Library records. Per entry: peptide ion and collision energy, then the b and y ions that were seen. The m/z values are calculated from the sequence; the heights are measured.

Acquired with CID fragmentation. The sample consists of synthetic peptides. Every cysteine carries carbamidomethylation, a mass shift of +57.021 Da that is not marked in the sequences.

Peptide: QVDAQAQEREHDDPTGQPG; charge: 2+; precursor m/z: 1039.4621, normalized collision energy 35
301.151: 1 y3
343.161: 1 b3
358.172: 1 y4
414.198: 1 b4
459.220: 1 y5
513.752: 1 b9^2
526.718: 1 y10^2
542.257: 1 b5
556.273: 30 y6
578.273: 1 b10^2
613.294: 1 b6
646.803: 1 b11^2
669.289: 1 y12^2
671.299: 13 y7
704.316: 1 b12^2
733.319: 1 y13^2
741.353: 1 b7
761.829: 2 b13^2
768.837: 4 y14^2
786.326: 1 y8
810.356: 1 b14^2
832.867: 1 y15^2
860.880: 5 b15^2
868.385: 29 y16^2
870.395: 2 b8
889.390: 12 b16^2
923.385: 7 y9
925.899: 5 y17^2
953.420: 100 b17^2
975.433: 3 y18^2
1026.496: 2 b9
1052.428: 1 y10
1155.539: 4 b10
1208.529: 5 y11
1292.598: 6 b11
1337.572: 4 y12
1407.625: 14 b12
1465.630: 2 y13
1522.652: 23 b13
1536.667: 3 y14
1664.726: 1 y15
1720.752: 1 b15
1735.763: 1 y16
1777.774: 1 b16
1850.790: 1 y17
1905.832: 1 b17

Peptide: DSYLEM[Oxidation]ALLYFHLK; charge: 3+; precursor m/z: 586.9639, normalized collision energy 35
203.066: 5 b2
260.197: 1 y2
272.666: 1 y4^2
354.197: 2 y5^2
366.130: 5 b3
397.256: 1 y3
410.739: 2 y6^2
467.281: 1 y7^2
479.214: 3 b4
502.800: 2 y8^2
544.324: 2 y4
576.318: 7 y9^2
608.256: 1 b5
640.839: 36 y10^2
697.381: 84 y11^2
707.388: 4 y5
755.292: 1 b6
778.913: 100 y12^2
806.889: 1 b13^2
820.472: 2 y6
822.429: 1 y13^2
826.329: 1 b7
933.556: 1 y7
939.413: 1 b8
1004.593: 1 y8
1052.497: 1 b9
1215.560: 1 b10
1499.688: 1 b12

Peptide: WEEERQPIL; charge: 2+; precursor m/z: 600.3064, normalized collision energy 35
245.186: 1 y2
316.129: 12 b2
342.239: 11 y3
378.224: 1 y6^2
429.691: 2 b6^2
442.745: 1 y7^2
445.172: 5 b3
470.297: 6 y4
478.217: 12 b7^2
534.759: 100 b8^2
574.214: 3 b4
626.398: 4 y5
730.315: 6 b5
755.441: 5 y6
858.374: 20 b6
884.484: 20 y7
1013.526: 2 y8
1068.511: 2 b8

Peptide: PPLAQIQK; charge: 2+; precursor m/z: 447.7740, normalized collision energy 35
147.113: 6 y1
195.113: 2 b2
275.171: 3 y2
294.179: 1 y5^2
308.197: 4 b3
350.721: 2 y6^2
379.234: 3 b4
388.255: 3 y3
399.248: 100 y7^2
507.293: 15 b5
516.314: 3 y4
587.351: 16 y5
620.377: 20 b6
700.435: 17 y6
748.435: 23 b7
797.488: 43 y7

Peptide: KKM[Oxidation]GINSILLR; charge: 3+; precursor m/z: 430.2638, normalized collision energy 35
129.102: 2 b2^2
175.119: 6 y1
201.147: 3 y3^2
231.131: 1 b4^2
257.197: 1 b2
257.689: 2 y4^2
288.203: 22 y2
301.205: 1 y5^2
344.694: 4 b6^2
358.227: 3 y6^2
388.210: 3 b7^2
401.287: 100 y3
404.233: 9 b3
414.769: 3 y7^2
443.279: 1 y8^2
444.752: 7 b8^2
461.254: 2 b4
501.294: 4 b9^2
514.371: 22 y4
516.797: 3 y9^2
574.338: 7 b5
580.845: 19 y10^2
601.403: 25 y5
688.381: 3 b6
715.446: 11 y6
775.413: 2 b7
828.530: 1 y7
885.552: 1 y8
888.497: 1 b8
1001.581: 1 b9
1032.587: 1 y9

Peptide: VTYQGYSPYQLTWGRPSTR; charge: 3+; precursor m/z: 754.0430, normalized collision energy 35
276.167: 1 y2
308.680: 1 y5^2
337.191: 1 y6^2
363.199: 1 y3
364.187: 1 b3
430.230: 1 y7^2
460.251: 1 y4
480.754: 1 y8^2
492.245: 4 b4
537.296: 1 y9^2
549.267: 2 b5
601.325: 1 y10^2
616.353: 1 y5
712.330: 3 b6
731.383: 16 y12^2
774.900: 37 y13^2
799.362: 1 b7
856.431: 23 y14^2
859.453: 1 y7
884.942: 100 y15^2
896.415: 1 b8
948.971: 36 y16^2
949.465: 36 b16^2
960.501: 1 y8
1030.503: 30 y17^2
1043.505: 1 b18^2
1059.478: 1 b9
1081.027: 4 y18^2
1187.537: 1 b10
1201.644: 1 y10
1300.621: 1 b11
1401.668: 1 b12
1587.748: 1 b13

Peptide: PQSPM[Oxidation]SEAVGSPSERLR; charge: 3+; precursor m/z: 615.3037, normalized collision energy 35
175.119: 1 y1
222.656: 1 y3^2
226.119: 9 b2
287.177: 1 y4^2
288.203: 1 y2
313.151: 7 b3
330.693: 1 y5^2
379.219: 1 y6^2
410.203: 1 b4
422.735: 1 y7^2
444.304: 1 y3
451.246: 1 y8^2
500.780: 1 y9^2
536.299: 6 y10^2
557.239: 1 b5
573.347: 1 y4
600.820: 1 y11^2
644.271: 5 b6
644.336: 5 y12^2
660.379: 1 y5
717.854: 2 y13^2
757.432: 2 y6
766.380: 40 y14^2
773.313: 1 b7
778.854: 8 b15^2
809.896: 100 y15^2
835.396: 1 b16^2
844.351: 1 b8
844.464: 1 y7
873.926: 9 y16^2
901.485: 1 y8
943.419: 1 b9
1000.440: 1 b10
1000.553: 1 y9
1071.591: 1 y10
1087.472: 1 b11
1271.557: 1 b13
1400.600: 1 b14

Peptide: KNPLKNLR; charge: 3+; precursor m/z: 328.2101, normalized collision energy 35
122.076: 1 b2^2
144.605: 1 y2^2
175.119: 21 y1
201.627: 13 y3^2
227.145: 4 b4^2
243.145: 3 b2
265.674: 18 y4^2
288.203: 22 y2
291.192: 5 b5^2
322.216: 31 y5^2
340.198: 8 b3
348.214: 2 b6^2
370.742: 94 y6^2
402.246: 86 y3
404.756: 8 b7^2
427.764: 100 y7^2
453.282: 22 b4
530.341: 15 y4
581.377: 7 b5
643.425: 1 y5
695.420: 1 b6

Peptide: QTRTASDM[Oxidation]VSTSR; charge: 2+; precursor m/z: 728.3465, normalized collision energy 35
230.114: 1 b2
262.151: 1 y2
363.199: 1 y3
386.215: 1 b3
450.231: 1 y4
485.219: 1 y9^2
487.262: 1 b4
547.251: 1 b10^2
549.299: 1 y5
558.299: 1 b5
597.775: 1 b11^2
613.793: 1 y11^2
641.291: 1 b12^2
645.331: 1 b6
664.317: 1 y12^2
696.334: 100 y6
760.358: 8 b7
811.361: 1 y7
898.393: 1 y8
907.394: 1 b8
969.431: 1 y9
1006.462: 1 b9
1070.478: 1 y10
1093.494: 1 b10
1194.542: 1 b11
1226.579: 1 y11
1281.574: 1 b12
1327.627: 1 y12

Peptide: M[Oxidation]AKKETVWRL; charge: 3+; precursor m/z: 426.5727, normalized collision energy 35
132.102: 1 y1
144.605: 1 y2^2
174.091: 1 b3^2
219.080: 3 b2
237.645: 6 y3^2
238.138: 6 b4^2
287.179: 5 y4^2
288.203: 9 y2
302.660: 9 b5^2
337.703: 4 y5^2
347.175: 5 b3
353.184: 8 b6^2
402.718: 16 b7^2
466.272: 11 y7^2
474.282: 100 y3
475.270: 36 b4
495.758: 1 b8^2
530.319: 17 y8^2
565.838: 15 y9^2
573.351: 26 y4
604.312: 7 b5
674.398: 14 y5
705.360: 2 b6
803.441: 3 y6
804.428: 2 b7
931.536: 2 y7

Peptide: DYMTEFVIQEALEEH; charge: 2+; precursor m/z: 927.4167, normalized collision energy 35
279.098: 3 b2
285.119: 4 y2
410.138: 4 b3
414.162: 37 y3
428.196: 1 y7^2
511.186: 9 b4
527.246: 45 y4
534.272: 3 y9^2
598.283: 28 y5
640.228: 18 b5
672.328: 9 y11^2
727.326: 52 y6
787.297: 30 b6
788.372: 30 y13^2
855.384: 100 y7
869.903: 40 y14^2
886.365: 83 b7
968.468: 75 y8
999.449: 57 b8
1067.537: 49 y9
1127.508: 24 b9
1214.605: 50 y10
1256.550: 31 b10
1327.588: 53 b11
1343.648: 13 y11
1440.672: 60 b12
1444.695: 14 y12
1569.714: 13 b13
1575.736: 4 y13
1698.757: 11 b14